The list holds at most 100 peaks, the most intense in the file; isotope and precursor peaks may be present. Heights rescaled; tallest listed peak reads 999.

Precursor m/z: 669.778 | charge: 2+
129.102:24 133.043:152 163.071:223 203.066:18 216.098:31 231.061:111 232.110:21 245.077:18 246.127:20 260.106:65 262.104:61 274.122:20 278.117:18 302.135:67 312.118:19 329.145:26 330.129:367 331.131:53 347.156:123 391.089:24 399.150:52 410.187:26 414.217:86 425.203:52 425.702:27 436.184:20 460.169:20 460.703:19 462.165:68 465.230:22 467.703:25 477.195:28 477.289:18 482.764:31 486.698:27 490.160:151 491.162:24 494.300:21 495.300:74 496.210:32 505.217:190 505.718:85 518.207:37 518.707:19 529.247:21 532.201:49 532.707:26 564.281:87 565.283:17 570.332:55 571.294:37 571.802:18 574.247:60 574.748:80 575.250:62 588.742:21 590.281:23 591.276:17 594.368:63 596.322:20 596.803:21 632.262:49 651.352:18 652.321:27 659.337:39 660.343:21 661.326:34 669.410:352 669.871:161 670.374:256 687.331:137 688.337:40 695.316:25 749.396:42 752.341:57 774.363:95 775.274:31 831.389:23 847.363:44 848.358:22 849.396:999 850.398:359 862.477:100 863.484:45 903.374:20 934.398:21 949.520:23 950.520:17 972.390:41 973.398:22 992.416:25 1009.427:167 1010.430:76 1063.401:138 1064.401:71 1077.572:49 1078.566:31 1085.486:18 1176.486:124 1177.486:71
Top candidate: DDVC[+57.0215]PGMKC[+57.0215]ISG
Est. probability: 0.99
Modified residues: carbamidomethylation on C4 and carbamidomethylation on C9
Monoisotopic mass: 1337.5414 Da
Share of listed intensity explained: 63%
Bond coverage: 10 of 11
Peaks accounted for:
133.043,Imm-C(cam)
163.071,y2
203.066,a2
231.061,b2
232.110,int(VC[+57.0215]-CO)
246.127,int(C[+57.0215]I-CO)
260.106,int(VC[+57.0215])
274.122,int(C[+57.0215]I)
302.135,a3
312.118,b3-H2O
330.129,b3
331.131,b3 13C
414.217,int(PGMK)
425.203,y8²⁺
425.702,y8²⁺ 13C
436.184,y4
462.165,a4
477.195,int(GMKC[+57.0215])
490.160,b4
491.162,b4 13C
496.210,y9-H2O²⁺
505.217,y9²⁺
505.718,y9²⁺ 13C
532.201,b9²⁺
532.707,b9²⁺ 13C
564.281,y5
565.283,y5 13C
574.247,int(PGMKC[+57.0215])
588.742,b10²⁺
632.262,b11²⁺
687.331,int(PGMKC[+57.0215]I)
688.337,int(PGMKC[+57.0215]I) 13C
695.316,y6
752.341,y7
775.274,b7
831.389,y8-H2O
849.396,y8
850.398,y8 13C
903.374,b8
1009.427,y9
1010.430,y9 13C
1063.401,b9
1064.401,b9 13C
1176.486,b10
1177.486,b10 13C

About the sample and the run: Sample conditions: run type: standard. Ion dissociation was performed by HCD. Sample: chemically synthesised peptides.